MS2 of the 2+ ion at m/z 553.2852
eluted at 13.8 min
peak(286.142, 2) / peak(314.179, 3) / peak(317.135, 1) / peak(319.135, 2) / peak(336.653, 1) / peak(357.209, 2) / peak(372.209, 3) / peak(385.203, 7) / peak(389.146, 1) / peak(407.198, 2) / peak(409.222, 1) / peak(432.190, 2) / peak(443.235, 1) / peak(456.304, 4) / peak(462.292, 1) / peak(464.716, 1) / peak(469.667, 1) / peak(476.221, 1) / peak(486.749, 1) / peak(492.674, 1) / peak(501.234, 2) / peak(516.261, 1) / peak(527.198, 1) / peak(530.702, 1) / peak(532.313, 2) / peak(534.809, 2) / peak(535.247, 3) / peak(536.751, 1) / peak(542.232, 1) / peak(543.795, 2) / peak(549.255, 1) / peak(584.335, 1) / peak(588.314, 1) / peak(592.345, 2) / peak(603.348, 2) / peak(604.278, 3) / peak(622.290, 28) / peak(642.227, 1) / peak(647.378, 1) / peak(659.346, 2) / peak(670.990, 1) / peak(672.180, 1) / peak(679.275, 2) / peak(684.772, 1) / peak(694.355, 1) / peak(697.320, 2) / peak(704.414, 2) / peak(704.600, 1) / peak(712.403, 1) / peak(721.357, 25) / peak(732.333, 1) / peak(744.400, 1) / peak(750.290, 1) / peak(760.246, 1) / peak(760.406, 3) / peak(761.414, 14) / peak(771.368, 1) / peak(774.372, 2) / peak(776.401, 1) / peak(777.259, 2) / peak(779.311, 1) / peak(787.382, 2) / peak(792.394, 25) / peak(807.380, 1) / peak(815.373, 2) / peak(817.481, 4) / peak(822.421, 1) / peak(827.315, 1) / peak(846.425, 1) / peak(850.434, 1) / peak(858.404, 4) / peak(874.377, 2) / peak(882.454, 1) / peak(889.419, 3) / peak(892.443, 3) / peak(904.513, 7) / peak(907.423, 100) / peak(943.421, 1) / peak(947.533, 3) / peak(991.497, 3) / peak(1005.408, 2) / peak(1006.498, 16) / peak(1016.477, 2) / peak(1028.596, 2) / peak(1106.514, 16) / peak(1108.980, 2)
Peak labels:
286.142 VDA internal
407.198 y3+
604.278 y6-H2O+
622.290 y6+
721.357 y7+
792.394 y8+
889.419 y9-H2O+
907.423 y9+
1006.498 y10+
Candidate peptides:
* VVDAVSGAMEK [secure, 99%]
Formula: C46H80N12O17S | Calculated mass: 1104.5485 Da | Precursor error: +6.6 ppm | Bonds covered: 6 of 10 | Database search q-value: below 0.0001 | From protein: Ubiquitin-like domain-containing protein (AM587_10008072, W2JEM1) | Location: 316-326 | Species: Phytophthora nicotianae | Measured neutral mass: 1104.556 Da | Residues the ladder does not order: S6-A8, M9-K11

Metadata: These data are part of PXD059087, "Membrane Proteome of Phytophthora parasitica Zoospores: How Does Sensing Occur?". In terms of species, the sample is from Phytophthora nicotianae. Enzyme: trypsin. The measurements were made on timsTOF Pro.